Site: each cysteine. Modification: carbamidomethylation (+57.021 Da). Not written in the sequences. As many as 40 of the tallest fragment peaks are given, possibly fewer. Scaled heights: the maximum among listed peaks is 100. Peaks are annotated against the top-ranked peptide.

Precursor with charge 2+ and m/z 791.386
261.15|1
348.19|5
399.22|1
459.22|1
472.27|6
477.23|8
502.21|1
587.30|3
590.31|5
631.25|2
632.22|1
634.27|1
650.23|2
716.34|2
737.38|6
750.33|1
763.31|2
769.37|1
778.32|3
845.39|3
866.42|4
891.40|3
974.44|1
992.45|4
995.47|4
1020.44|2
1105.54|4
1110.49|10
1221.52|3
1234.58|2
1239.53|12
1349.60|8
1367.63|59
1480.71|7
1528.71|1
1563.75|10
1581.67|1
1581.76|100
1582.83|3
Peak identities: 261.15 y2 +NK, 348.19 y3 +S, 477.23 y4 +E, 590.31 y5 +I, 737.38 y6 +F, 866.42 y7 +E, 995.47 y8 +E, 1110.49 y9 +D, 1239.53 y10 +E, 1367.63 y11 +K, 1480.71 y12 +L, 472.27 b4, 587.30 b5 +D, 716.34 b6 +E, 845.39 b7 +E, 992.45 b8 +F, 1105.54 b9 +I, 1234.58 b10 +E, 459.22 y4-H2O, 1221.52 y10-H2O, 974.44 b8-H2O, 1581.76 p, 502.21 int(KEDE)
Top hit: TLKEDEEFIESNK, confident, 99%
Modifications: none | Matched intensity: 86% | Bond coverage: 11 of 12 | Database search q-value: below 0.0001 | Precursor neutral mass: 1580.757 Da | Order not fixed by the main ion series: N12-K13

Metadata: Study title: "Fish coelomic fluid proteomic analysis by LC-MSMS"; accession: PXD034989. The proteins underwent trypsin digestion. Note that the instrument was timsTOF Pro.